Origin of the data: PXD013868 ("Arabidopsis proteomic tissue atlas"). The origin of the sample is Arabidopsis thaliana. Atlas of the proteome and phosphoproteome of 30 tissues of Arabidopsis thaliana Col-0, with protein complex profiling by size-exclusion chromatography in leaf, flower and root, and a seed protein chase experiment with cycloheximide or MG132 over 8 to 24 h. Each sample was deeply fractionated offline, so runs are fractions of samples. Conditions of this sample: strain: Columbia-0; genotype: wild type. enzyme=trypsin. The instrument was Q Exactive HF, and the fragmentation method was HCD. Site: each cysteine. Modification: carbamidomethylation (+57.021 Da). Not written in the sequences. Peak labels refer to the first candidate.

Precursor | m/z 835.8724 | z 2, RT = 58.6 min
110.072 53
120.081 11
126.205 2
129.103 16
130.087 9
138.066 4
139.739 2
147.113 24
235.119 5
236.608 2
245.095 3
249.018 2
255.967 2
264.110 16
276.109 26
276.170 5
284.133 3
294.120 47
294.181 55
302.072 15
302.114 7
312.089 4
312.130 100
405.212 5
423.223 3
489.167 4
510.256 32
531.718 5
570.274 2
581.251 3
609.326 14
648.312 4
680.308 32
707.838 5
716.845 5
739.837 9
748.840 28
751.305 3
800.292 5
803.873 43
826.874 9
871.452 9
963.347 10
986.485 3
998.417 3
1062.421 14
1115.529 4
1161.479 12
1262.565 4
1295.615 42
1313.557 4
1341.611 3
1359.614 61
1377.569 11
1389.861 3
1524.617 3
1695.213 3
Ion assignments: 147.113 [y1 +K], 294.181 [y2 +F], 423.223 [y3 +E], 510.256 [y4 +S], 609.326 [y5 +V], 871.452 [y7 +YV], 986.485 [y8 +D], 1115.529 [y9 +E], 1262.565 [y10 +M(+15.99)], 1359.614 [y11 +P], 680.308 [y11 2+], 748.840 [y12 2+ +H], 312.130 [b3 +SSH], 800.292 [b7], 963.347 [b8 +Y], 1062.421 [b9 +V], 531.718 [b9 2+], 1161.479 [b10 +V], 581.251 [b10 2+], 1377.569 [b12 +SE], 1524.617 [b13 +F], 129.103 [y1-H2O], 130.087 [y1-NH3], 276.170 [y2-H2O], 405.212 [y3-H2O], 1295.615 [y11-CH4SO], 1341.611 [y11-H2O], 648.312 [y11-CH4SO 2+], 716.845 [y12-CH4SO 2+], 739.837 [y12-H2O 2+], 294.120 [b3-H2O], 998.417 [b9-CH4SO], 1313.557 [b12-CH4SO], 284.133 [a3], 803.873 [precursor-CH4SO 2+], 826.874 [precursor-H2O 2+], 235.119 [internal-HP], 245.095 [internal-PM(+15.99)], 489.167 [internal-PM(+15.99)ED], 110.072 [immonium H], 120.081 [immonium F]
Likeliest peptide: SSHPM(+15.99)EDYVVSEFK
Posterior probability: 99%
PTMs: oxidation on M5 | Formula: C73H107N17O26S | Monoisotopic mass: 1669.7294 Da | Mass error: +0.5 ppm | Protein: Probable protein phosphatase 2C 58 (At4g28400, Q93YW5) | Position in protein: 45-58 | Protein's organism: Arabidopsis thaliana | Measured neutral mass: 1669.730 Da | Residues the ladder does not order: none